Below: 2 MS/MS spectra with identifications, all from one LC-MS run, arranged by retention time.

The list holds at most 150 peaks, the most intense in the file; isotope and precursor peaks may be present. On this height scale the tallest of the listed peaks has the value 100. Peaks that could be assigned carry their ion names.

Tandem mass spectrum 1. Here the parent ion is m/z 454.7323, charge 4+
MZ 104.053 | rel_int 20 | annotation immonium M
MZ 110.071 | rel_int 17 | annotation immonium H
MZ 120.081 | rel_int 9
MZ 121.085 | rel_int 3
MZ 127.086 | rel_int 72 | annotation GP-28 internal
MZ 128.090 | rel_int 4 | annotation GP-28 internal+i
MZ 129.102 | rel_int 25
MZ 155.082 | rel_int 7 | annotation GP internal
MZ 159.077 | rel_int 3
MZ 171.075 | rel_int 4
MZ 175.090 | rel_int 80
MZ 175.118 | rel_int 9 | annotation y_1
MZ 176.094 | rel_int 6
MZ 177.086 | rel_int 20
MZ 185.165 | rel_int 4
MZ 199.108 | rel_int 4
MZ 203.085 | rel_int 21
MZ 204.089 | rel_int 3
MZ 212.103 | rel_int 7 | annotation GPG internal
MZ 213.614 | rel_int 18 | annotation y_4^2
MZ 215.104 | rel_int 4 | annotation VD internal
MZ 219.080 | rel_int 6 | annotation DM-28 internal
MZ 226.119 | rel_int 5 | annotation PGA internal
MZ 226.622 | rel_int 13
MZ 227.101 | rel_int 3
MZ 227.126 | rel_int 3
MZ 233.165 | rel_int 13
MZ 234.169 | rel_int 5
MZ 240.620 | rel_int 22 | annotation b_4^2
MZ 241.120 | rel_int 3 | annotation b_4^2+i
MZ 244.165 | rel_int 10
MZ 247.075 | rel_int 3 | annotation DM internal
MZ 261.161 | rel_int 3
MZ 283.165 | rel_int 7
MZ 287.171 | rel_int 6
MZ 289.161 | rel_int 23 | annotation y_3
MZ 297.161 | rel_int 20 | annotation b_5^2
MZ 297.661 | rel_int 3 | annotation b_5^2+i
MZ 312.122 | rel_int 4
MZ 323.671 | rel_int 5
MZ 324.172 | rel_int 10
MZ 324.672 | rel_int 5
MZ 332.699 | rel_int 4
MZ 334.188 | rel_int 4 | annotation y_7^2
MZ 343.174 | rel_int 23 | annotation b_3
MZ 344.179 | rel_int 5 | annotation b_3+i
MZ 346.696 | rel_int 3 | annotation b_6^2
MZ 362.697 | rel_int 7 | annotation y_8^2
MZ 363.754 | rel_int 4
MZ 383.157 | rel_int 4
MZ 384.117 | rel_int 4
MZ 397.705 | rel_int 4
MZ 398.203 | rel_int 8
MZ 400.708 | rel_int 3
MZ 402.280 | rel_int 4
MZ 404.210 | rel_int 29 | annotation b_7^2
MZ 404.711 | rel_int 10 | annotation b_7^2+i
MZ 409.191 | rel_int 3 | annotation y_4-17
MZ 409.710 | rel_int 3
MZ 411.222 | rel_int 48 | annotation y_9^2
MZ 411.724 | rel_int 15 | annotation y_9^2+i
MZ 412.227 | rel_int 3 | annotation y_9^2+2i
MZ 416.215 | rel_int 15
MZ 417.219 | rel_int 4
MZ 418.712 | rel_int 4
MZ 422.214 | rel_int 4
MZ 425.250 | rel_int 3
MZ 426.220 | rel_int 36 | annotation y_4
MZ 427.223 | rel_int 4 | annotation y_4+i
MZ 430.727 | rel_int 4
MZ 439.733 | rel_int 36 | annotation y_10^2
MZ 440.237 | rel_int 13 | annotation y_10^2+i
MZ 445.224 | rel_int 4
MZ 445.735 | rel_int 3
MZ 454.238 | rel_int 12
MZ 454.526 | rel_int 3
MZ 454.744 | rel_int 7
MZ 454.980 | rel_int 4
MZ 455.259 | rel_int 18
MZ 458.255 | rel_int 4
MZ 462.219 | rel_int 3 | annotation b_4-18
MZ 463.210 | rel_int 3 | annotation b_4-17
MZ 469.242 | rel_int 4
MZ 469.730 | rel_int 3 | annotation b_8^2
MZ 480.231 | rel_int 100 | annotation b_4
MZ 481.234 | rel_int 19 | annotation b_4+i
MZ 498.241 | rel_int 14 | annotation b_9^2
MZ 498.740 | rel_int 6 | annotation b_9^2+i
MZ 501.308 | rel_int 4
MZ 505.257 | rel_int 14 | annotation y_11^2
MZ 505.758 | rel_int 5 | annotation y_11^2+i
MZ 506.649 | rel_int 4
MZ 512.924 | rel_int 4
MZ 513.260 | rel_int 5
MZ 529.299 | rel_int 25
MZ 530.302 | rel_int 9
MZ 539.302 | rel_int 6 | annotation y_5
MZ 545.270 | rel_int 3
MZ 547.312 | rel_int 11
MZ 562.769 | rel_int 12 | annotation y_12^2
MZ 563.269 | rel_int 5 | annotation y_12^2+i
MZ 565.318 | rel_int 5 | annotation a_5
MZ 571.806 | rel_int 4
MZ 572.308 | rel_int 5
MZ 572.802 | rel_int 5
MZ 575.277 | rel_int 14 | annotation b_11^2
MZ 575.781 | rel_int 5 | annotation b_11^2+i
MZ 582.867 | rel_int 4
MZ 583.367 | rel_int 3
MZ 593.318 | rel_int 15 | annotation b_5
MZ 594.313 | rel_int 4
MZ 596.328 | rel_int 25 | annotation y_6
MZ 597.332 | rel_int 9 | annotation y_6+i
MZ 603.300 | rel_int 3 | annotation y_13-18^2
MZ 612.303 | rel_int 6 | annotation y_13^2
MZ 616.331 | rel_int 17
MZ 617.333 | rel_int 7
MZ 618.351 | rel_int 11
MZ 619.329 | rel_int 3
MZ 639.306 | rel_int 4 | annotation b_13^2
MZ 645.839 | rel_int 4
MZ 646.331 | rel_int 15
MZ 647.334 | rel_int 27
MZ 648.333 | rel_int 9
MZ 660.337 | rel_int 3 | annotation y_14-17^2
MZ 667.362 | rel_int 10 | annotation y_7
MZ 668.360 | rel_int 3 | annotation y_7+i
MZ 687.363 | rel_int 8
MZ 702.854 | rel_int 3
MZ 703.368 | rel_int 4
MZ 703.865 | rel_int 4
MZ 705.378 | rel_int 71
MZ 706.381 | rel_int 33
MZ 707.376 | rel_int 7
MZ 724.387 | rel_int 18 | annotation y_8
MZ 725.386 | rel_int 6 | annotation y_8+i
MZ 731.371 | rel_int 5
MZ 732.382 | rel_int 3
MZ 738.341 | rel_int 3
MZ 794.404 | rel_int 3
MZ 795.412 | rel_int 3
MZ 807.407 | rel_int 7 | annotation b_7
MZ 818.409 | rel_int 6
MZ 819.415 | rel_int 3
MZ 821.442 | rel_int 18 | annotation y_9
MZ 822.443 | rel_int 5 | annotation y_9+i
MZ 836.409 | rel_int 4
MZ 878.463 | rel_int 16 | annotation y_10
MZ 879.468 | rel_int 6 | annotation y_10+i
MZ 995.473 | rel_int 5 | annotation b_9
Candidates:
#1 RADHIVDMGPGAGIHGGR	near certain, 99%
Precursor error: +2.3 ppm | Cleavages seen: 14 of 17 | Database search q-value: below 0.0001 | Protein's organism: Akkermansia muciniphila | Residues the ladder does not order: R1-D3

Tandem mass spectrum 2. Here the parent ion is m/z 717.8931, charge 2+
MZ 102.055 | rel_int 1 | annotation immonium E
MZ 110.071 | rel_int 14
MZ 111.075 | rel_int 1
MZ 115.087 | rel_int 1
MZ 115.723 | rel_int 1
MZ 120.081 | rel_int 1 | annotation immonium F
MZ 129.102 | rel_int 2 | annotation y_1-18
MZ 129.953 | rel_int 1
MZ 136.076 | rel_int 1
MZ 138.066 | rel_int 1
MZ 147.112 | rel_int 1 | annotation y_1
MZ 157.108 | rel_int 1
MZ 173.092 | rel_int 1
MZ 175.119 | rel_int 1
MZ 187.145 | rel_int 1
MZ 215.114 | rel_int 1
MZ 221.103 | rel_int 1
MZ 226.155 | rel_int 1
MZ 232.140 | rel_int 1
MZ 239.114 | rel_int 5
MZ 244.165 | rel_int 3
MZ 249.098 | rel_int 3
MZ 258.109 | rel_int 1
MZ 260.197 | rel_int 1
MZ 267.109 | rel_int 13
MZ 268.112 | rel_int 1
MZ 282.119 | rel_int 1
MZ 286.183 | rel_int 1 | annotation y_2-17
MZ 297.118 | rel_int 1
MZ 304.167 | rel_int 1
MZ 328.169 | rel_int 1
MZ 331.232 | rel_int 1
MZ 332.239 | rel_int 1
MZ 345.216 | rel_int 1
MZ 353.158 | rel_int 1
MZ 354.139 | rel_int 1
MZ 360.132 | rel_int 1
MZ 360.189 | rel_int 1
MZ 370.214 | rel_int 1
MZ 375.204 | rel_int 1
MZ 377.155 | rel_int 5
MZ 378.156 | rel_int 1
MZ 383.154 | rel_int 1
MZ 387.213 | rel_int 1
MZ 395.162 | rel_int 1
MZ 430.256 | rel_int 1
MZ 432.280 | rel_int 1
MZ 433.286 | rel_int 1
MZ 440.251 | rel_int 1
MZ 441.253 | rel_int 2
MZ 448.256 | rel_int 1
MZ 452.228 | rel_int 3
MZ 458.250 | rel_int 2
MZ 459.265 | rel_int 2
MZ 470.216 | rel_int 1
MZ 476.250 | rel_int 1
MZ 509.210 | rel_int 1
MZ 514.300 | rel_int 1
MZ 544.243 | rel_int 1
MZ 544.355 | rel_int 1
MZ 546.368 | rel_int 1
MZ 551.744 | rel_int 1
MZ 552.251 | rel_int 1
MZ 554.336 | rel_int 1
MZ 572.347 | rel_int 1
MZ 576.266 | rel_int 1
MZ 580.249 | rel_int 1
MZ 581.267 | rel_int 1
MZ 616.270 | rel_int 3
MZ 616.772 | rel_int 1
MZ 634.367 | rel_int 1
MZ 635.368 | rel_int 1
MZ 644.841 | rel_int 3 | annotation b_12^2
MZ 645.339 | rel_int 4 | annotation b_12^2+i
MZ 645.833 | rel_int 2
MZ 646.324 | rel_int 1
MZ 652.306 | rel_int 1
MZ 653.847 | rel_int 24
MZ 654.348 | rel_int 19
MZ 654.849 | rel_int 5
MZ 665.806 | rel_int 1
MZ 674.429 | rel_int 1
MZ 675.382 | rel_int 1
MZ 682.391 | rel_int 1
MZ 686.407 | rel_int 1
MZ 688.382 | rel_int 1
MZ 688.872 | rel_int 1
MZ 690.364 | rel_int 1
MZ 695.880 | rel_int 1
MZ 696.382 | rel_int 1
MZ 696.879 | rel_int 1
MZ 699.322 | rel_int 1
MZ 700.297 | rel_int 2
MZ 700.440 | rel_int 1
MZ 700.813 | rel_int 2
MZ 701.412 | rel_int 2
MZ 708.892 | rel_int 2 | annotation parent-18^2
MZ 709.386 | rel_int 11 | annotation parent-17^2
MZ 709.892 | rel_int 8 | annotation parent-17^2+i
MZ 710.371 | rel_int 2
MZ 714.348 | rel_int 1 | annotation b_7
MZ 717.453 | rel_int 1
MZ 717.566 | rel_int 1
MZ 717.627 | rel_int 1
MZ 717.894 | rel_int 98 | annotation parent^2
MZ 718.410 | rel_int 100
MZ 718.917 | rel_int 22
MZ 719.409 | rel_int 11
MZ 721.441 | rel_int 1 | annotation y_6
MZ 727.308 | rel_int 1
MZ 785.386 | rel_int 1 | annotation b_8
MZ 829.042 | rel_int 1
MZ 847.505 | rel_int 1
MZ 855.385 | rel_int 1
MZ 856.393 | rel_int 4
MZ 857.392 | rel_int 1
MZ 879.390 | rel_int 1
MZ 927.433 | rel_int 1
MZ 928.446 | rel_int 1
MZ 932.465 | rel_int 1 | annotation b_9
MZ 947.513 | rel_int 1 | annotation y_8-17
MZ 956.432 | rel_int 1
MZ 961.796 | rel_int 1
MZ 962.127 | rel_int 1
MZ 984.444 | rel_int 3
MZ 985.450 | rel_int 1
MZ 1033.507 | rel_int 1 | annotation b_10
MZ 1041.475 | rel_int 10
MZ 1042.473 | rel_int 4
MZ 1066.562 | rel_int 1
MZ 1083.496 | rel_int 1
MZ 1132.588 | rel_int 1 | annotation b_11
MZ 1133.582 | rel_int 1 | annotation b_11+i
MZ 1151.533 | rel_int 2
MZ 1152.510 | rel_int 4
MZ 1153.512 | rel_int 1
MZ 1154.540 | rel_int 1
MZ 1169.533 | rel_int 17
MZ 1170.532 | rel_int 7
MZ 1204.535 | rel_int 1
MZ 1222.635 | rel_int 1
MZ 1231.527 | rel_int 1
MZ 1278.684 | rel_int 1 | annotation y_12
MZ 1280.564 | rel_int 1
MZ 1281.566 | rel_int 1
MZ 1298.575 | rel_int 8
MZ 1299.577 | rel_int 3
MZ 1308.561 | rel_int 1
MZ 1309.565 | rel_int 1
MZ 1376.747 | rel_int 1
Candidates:
#1 RGSGINEAFTVRK	very likely, 90%
Precursor error: -1.6 ppm | Cleavages seen: 7 of 12 | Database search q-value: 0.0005 | Protein's organism: Akkermansia muciniphila | Residues the ladder does not order: G2-E7
Likely interfering peptide: HEQGGAFGAEGYGR (2+), giving 175.12 y_1 | 232.14 y_2 | 267.11 b_2 | 452.23 y_4 | 509.21 b_5 | 580.25 b_6 | 581.27 y_5 | 652.31 y_6 | 856.39 y_8 | 927.43 y_9 | 1041.48 y_11 | 1169.53 y_12 | 1298.58 y_13

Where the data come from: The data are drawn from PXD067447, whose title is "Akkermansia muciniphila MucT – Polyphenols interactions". In terms of species, the sample is from Akkermansia muciniphila ATCC BAA-835. The peptides result from digestion with trypsin. Acquired on Orbitrap Exploris 480 with HCD.